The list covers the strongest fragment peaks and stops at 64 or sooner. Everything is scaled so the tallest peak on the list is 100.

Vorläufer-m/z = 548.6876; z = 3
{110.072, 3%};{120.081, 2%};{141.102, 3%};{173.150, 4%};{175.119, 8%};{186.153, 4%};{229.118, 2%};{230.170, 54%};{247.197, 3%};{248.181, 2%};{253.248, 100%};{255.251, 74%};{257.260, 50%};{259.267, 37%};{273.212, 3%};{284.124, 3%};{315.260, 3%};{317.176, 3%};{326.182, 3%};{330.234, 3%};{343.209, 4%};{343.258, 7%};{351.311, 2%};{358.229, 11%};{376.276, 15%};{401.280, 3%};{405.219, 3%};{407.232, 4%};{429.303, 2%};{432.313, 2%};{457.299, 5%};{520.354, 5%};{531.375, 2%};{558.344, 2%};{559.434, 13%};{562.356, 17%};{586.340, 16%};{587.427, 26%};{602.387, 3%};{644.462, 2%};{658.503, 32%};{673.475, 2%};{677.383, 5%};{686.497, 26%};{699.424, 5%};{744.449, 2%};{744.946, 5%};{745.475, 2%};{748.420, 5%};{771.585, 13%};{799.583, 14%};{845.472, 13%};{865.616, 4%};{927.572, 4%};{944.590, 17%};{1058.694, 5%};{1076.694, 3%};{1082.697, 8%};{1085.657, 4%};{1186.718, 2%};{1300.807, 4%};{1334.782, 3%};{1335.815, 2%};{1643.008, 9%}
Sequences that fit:
- (+229.16)-K(+229.16)VLPADWK(+229.16) [99%]
Modified residues: a TMT 6/10/11-plex tag on the N-terminus, a TMT 6/10/11-plex tag on K1 and a TMT 6/10/11-plex tag on K8 | Calculated mass: 1643.0379 Da | Intensity explained: 35% | Bonds covered: 7 of 7 | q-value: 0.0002 | Source protein: Expansin-like A2 (KIW84_074091, A0A9D4ZY63) | Organism: Pisum sativum | Precursor neutral mass: 1643.041 Da | Order not shown by the fragments: none
Interpreted peaks: 230.17 tag ion, 658.50 a2, 587.43 b1, 686.50 b2, 562.36 y2, 376.28 y1, 799.58 b3, 559.43 a1, 845.47 y5, 771.59 a3, 1082.70 b6, 677.38 y3, 748.42 y4, 284.12 int. PAD
Further peaks fit a co-eluting peptide: (+229.16)-QVEIPFK(+229.16)PAR/3 at m/z 548.34, with 175.12 y1, 343.21 y3, 457.30 b2, 586.34 b3, 699.42 b4, 944.59 y6, 1186.72 y8, 1300.81 b7

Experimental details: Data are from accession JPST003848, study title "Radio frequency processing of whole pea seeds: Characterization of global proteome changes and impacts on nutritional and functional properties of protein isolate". Species of origin: Lathyrus oleraceus subsp. oleraceus. Conditions of this sample: material: seed protein isolate. Peptides were produced with trypsin as the protease. The mass spectrometer used for acquisition was Q Exactive.